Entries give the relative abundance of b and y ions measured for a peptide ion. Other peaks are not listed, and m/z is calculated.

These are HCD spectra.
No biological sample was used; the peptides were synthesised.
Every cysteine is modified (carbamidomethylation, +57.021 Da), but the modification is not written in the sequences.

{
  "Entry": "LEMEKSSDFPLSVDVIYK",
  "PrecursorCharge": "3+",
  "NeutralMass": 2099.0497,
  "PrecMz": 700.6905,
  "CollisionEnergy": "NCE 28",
  "Mz": [147.11, 243.13, 310.18, 374.17, 423.26, 460.71, 503.22, 517.30, 522.33, 534.24, 582.77, 590.83, 631.31, 637.36, 639.31, 682.82, 718.34, 736.42, 789.87, 799.43, 823.46, 863.95, 920.40, 929.47, 936.54, 993.99, 1033.59, 1067.47, 1180.66, 1277.61, 1382.72, 1469.75],
  "intensity": [5, 38, 17, 3, 8, 6, 5, 89, 9, 9, 16, 6, 3, 17, 2, 2, 2, 21, 2, 5, 100, 5, 32, 30, 43, 6, 45, 61, 4, 2, 1, 2],
  "label": ["y1", "b2", "y2", "b3", "y3", "b8 2+", "b4", "y9 2+", "y4", "b9 2+", "b10 2+", "y10 2+", "b5", "y5", "b11 2+", "b12 2+", "b6", "y6", "b14 2+", "y14 2+", "y7", "y15 2+", "b8", "y16 2+", "y8", "y17 2+", "y9", "b9", "y10", "b11", "y12", "y13"]
}

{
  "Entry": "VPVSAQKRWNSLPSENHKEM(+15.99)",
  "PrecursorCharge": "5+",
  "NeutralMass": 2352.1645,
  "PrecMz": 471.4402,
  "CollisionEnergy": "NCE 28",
  "Mz": [166.05, 197.13, 280.63, 295.10, 329.81, 337.65, 402.17, 423.19, 445.69, 494.21, 550.76, 583.83, 591.29, 627.34, 633.98, 657.65, 674.29, 686.67, 719.69, 803.34, 822.38, 890.37, 987.42],
  "intensity": [10, 19, 5, 2, 7, 8, 3, 7, 7, 100, 3, 3, 5, 5, 3, 5, 7, 58, 15, 3, 2, 3, 14],
  "label": ["y1", "b2", "y4 2+", "y2", "y8 3+", "y5 2+", "y6 2+", "y3", "y7 2+", "y8 2+", "y9 2+", "b10 2+", "y14 3+", "b11 2+", "y15 3+", "y16 3+", "y5", "y17 3+", "y18 3+", "y6", "y13 2+", "y7", "y8"]
}

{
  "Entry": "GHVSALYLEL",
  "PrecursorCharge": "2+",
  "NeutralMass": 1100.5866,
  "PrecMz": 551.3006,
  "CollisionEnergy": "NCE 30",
  "Mz": [132.10, 195.09, 261.14, 294.16, 364.69, 452.23, 565.31, 728.37, 841.46, 970.50],
  "intensity": [28, 6, 12, 9, 8, 9, 54, 100, 46, 13],
  "label": ["y1", "b2", "y2", "b3", "b7 2+", "b5", "b6", "b7", "b8", "b9"]
}

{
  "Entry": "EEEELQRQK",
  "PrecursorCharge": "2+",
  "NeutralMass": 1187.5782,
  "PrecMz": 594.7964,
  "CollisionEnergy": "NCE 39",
  "Mz": [147.11, 259.09, 388.14, 431.27, 465.75, 559.33, 672.42, 801.46, 914.42, 930.50, 1042.48],
  "intensity": [32, 89, 8, 36, 8, 100, 88, 77, 11, 92, 11],
  "label": ["y1", "b2", "b3", "y3", "y7 2+", "y4", "y5", "y6", "b7", "y7", "b8"]
}

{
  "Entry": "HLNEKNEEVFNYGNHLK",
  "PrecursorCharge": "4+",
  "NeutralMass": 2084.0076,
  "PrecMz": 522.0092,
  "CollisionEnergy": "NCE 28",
  "Mz": [147.11, 251.15, 260.20, 284.66, 365.19, 366.20, 368.69, 397.26, 423.22, 433.21, 494.24, 496.75, 497.73, 511.30, 546.29, 547.27, 568.32, 609.28, 610.81, 612.30, 620.80, 622.33, 675.33, 677.82, 731.38, 845.43, 865.42, 992.49, 994.46],
  "intensity": [15, 31, 13, 9, 10, 27, 8, 11, 9, 16, 22, 10, 51, 17, 3, 96, 100, 5, 4, 19, 42, 14, 7, 43, 61, 35, 3, 12, 8],
  "label": ["y1", "b2", "y2", "y5 2+", "b3", "y6 2+", "b6 2+", "y3", "y7 2+", "b7 2+", "b4", "y8 2+", "b8 2+", "y4", "y9 2+", "b9 2+", "y5", "b15 3+", "y10 2+", "y15 3+", "b10 2+", "b5", "y11 2+", "b11 2+", "y6", "y7", "b7", "y8", "b8"]
}

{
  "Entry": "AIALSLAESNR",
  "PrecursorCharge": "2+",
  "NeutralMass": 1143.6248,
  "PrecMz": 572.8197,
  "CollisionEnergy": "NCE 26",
  "Mz": [175.12, 185.13, 256.17, 289.16, 345.18, 369.25, 376.19, 388.70, 445.24, 456.28, 480.76, 505.24, 537.30, 569.37, 576.27, 640.40, 689.36, 776.39, 889.47, 960.51],
  "intensity": [2, 50, 65, 3, 1, 10, 11, 3, 3, 12, 5, 22, 1, 4, 56, 2, 37, 100, 34, 66],
  "label": ["y1", "b2", "b3", "y2", "y6 2+", "b4", "y3", "y7 2+", "y8 2+", "b5", "y9 2+", "y4", "y10 2+", "b6", "y5", "b7", "y6", "y7", "y8", "y9"]
}